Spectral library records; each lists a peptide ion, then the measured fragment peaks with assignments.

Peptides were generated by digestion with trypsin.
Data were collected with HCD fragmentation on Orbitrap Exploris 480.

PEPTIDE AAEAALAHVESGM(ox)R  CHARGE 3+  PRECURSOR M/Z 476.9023
102.055	22	imm. E
110.071	35	imm. H
113.071	9	?
115.087	56	a2
120.081	100	?
124.040	10	?
129.102	51	?
130.087	11	?
136.076	42	?
143.081	44	b2
143.118	13	?
147.113	24	?
159.113	34	?
171.112	18	?
173.092	12	?
175.120	28	y1
187.108	31	?
201.086	14	?
207.112	22	?
223.156	20	?
233.164	25	?
235.107	12	?
249.097	26	?
251.150	22	?
272.124	20	b3
362.182	15	?
363.184	37	?
416.194	13	y7^2
419.714	9	y8-64^2
434.218	9	?
444.722	9	?
451.712	13	y8^2
467.719	10	?
468.216	12	?
505.253	10	?
521.249	17	?
543.771	12	y10^2
547.292	12	y11-64^2
579.291	17	y11^2
581.250	15	?
590.311	11	?
595.247	13	y5
604.328	45	?
629.299	14	?
630.315	11	y6-64
634.811	8	y12-18^2
643.810	12	y12^2
646.301	9	?
693.298	27	?
694.314	16	y6
701.435	29	?
704.358	19	?
710.296	25	?
719.355	26	?
727.388	9	?
739.365	9	?
748.374	18	?
764.370	9	?
767.392	75	?
782.321	9	?
806.387	39	?
831.377	12	y7
838.404	21	?
854.423	67	?
ID confidence: firm